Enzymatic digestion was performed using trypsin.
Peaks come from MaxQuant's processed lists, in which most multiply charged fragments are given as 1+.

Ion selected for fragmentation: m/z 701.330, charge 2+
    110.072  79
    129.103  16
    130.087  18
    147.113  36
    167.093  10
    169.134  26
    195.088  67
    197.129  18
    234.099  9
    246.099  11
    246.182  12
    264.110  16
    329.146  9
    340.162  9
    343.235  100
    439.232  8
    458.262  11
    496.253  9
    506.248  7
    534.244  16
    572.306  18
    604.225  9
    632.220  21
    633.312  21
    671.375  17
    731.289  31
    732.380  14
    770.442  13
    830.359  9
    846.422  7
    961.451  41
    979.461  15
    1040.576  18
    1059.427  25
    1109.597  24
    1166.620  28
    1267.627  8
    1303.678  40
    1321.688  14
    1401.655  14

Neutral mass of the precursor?
Multiplying (m/z − 1.00728) by 2 gives a neutral mass of 1400.645 Da.

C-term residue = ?
Lysine (K)

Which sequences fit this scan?
HGS(+79.97)GGGVVVNDPVK
Assignment confidence: secure, 99%

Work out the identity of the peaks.
- H immonium, 110.072
- y1-H2O, 129.103
- y1-NH3, 130.087
- y1, 147.113
- a2, 167.093
- internal PV-CO, 169.134
- b2, 195.088
- internal PV, 197.129
- y2, 246.182
- b3-H3PO4, 264.110
- internal VND, 329.146
- y3, 343.235
- y4, 458.262
- b7-H3PO4, 534.244
- y5, 572.306
- a7, 604.225
- b7, 632.220
- b8-H3PO4, 633.312
- y6, 671.375
- b8, 731.289
- b9-H3PO4, 732.380
- y7, 770.442
- b9, 830.359
- b10-H3PO4, 846.422
- b11-H3PO4, 961.451
- y11, 1040.576
- b11, 1059.427
- y12-H3PO4, 1109.597
- y13-H3PO4, 1166.620
- precursor, 1401.655

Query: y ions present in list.
y1, y2, y3, y4, y5, y6, y7 and y11.

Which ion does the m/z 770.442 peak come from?
m/z 770.442 is y7: the last 7 residues (VVNDPVK), charge 1+.

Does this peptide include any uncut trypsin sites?
Count: 0.